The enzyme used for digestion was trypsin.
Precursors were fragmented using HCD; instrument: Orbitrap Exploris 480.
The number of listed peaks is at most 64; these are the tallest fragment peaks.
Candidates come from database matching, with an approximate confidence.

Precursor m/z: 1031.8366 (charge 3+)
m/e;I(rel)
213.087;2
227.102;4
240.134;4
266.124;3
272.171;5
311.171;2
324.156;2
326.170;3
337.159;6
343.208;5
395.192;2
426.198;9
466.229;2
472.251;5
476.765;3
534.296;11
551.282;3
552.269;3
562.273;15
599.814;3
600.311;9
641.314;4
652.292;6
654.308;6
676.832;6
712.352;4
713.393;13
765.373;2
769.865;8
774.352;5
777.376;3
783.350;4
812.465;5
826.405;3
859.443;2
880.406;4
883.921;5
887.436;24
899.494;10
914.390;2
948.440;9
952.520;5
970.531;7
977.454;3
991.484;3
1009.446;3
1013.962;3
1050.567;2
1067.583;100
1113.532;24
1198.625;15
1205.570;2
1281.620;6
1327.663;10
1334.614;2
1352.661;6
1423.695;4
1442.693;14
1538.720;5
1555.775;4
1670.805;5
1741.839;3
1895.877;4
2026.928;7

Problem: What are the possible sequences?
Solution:
1) AGHAPQPDLPEPAAADLDEMPASVLQEARP (confidence 99%)

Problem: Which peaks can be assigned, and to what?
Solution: 272.17 = y2 | 343.21 = y3 | 472.25 = y4 | 600.31 = y5 | 713.39 = y6 | 812.47 = y7 | 899.49 = y8 | 970.53 = y9 | 1067.58 = y10 | 534.30 = y10(2+) | 1198.63 = y11 | 599.81 = y11(2+) | 1327.66 = y12 | 1442.69 = y13 | 1555.78 = y14 | 1670.81 = y15 | 1741.84 = y16 | 266.12 = b3 | 337.16 = b4 | 562.27 = b6 | 774.35 = b8 | 887.44 = b9 | 1113.53 = b11 | 1281.62 = b13 | 641.31 = b13(2+) | 1352.66 = b14 | 676.83 = b14(2+) | 1423.70 = b15 | 712.35 = b15(2+) | 1538.72 = b16 | 769.87 = b16(2+) | 826.41 = b17(2+) | 883.92 = b18(2+) | 1895.88 = b19 | 948.44 = b19(2+) | 2026.93 = b20 | 1013.96 = b20(2+) | 952.52 = y9-H2O | 476.77 = y9-H2O(2+) | 859.44 = a9 | 213.09 = internal-PD | 227.10 = internal-PE | 240.13 = internal-PAA | 311.17 = internal-PAAA | 324.16 = internal-PEP | 326.17 = internal-PDL | 395.19 = internal-PEPA | 426.20 = internal-PAAAD | 466.23 = internal-PEPAA | 551.28 = internal-PQPDL | 552.27 = internal-PDLPE

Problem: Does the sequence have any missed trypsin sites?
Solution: No site was missed.

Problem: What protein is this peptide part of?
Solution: Oligopeptide/dipeptide ABC transporter, ATPase subunit (Pden_1325, A1B1N6), residues 322 to 351.